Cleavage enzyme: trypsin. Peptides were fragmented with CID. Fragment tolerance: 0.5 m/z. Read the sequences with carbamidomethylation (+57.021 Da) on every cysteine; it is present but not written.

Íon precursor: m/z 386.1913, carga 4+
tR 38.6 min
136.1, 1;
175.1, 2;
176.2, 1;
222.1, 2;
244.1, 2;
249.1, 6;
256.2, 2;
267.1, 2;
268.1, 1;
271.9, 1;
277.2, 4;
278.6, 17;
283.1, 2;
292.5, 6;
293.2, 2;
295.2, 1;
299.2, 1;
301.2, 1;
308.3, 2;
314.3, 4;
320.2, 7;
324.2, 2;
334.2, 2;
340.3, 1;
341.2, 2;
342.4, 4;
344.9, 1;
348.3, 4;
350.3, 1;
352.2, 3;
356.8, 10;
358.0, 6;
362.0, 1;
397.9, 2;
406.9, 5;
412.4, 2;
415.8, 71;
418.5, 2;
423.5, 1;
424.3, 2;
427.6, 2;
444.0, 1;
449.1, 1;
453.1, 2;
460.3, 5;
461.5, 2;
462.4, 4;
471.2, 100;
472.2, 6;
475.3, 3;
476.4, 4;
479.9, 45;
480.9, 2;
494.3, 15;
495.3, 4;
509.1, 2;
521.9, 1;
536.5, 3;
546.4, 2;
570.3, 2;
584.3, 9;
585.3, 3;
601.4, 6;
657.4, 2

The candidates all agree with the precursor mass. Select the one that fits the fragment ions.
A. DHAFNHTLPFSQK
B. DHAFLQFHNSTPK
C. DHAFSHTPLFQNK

DHAFLQFHNSTPK, option B. Totals of matched b and y ions: 14 for A, 17 for B and 9 for C.

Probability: 99%
Explained peaks:
  471.2 b4
  415.8 y7++
  479.9 y8++
  356.8 b6++
  584.3 b5
  472.2 b4 M+1
  536.5 y9++
  585.3 b5 M+1
  244.1 y2